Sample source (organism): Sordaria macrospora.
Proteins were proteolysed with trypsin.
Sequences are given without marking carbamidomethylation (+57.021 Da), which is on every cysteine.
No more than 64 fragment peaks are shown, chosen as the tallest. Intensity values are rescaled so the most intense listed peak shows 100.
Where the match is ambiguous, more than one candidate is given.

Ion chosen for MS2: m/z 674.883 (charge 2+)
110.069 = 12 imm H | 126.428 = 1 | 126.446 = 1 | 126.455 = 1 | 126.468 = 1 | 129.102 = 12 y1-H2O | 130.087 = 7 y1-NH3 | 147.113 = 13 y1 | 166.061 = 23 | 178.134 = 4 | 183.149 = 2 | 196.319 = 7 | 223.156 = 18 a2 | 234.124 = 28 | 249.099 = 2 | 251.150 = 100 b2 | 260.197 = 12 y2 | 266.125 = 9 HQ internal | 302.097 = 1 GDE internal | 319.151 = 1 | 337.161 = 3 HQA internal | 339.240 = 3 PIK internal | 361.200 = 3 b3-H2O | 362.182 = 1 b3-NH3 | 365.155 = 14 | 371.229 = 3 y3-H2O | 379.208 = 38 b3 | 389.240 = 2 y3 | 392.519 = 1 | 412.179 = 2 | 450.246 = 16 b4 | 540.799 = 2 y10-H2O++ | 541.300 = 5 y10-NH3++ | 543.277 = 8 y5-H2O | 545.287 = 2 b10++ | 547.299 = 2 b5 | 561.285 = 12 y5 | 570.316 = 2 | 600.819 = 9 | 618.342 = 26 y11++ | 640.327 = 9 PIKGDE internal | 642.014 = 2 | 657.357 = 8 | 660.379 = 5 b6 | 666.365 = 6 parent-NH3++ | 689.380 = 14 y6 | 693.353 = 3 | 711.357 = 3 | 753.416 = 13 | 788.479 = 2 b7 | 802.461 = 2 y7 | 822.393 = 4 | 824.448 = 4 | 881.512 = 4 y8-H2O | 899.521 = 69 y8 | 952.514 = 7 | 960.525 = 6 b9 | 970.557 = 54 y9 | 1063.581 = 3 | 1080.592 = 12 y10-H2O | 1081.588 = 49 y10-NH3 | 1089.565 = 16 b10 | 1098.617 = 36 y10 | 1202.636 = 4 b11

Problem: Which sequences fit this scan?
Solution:
#1 LHQAPIKGDEIK (99%)